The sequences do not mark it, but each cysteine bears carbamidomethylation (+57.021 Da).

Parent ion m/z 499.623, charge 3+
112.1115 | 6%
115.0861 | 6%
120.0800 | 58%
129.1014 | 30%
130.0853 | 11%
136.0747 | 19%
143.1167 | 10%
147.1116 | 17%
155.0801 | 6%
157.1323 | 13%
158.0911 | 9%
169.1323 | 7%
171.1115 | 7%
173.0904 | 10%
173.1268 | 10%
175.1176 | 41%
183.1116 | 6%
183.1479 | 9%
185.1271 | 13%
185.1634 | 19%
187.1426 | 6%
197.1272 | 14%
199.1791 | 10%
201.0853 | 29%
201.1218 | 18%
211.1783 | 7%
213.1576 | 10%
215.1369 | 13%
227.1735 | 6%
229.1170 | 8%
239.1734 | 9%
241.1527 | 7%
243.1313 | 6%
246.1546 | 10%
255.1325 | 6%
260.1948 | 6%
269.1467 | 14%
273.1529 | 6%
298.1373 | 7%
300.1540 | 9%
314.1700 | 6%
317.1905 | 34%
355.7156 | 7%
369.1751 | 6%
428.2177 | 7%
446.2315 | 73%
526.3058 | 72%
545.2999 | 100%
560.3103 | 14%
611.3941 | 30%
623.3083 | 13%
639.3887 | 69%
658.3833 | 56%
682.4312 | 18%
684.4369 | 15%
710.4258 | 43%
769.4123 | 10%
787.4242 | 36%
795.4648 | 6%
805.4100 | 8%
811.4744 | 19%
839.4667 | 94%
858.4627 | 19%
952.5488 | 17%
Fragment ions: 143.1167 = int(GL-CO); 157.1323 = int(LA-CO); 158.0911 = y1-NH3; 171.1115 = int(GL); 173.0904 = int(AE-CO); 175.1176 = y1; 185.1271 = int(LA); 185.1634 = int(LV-CO); 201.0853 = int(AE); 201.1218 = int(VE-CO); 213.1576 = int(LV); 215.1369 = int(EL-CO); 229.1170 = int(VE); 243.1313 = int(EL); 246.1546 = y2; 273.1529 = y5++; 300.1540 = int(VEA); 314.1700 = int(LAE); 317.1905 = y3; 355.7156 = b8++; 428.2177 = y4-H2O; 446.2315 = y4; 526.3058 = b6; 545.2999 = y5; 611.3941 = a7; 639.3887 = b7; 658.3833 = y6; 682.4312 = a8; 710.4258 = b8; 769.4123 = y7-H2O; 787.4242 = y7; 811.4744 = a9; 839.4667 = b9; 858.4627 = y8; 952.5488 = b10
Match: RLAGAGLAELVEAAR
Probability correct: 99%
Formula: C64H113N21O20; Calculated mass: 1495.8471 Da; Intensity explained: 74%; Neutral mass: 1495.847 Da; Order not fixed by the main ion series: R1-G6

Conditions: Digestion of the proteins employed trypsin. Instrument used: Q Exactive Plus. Fragmentation used: HCD.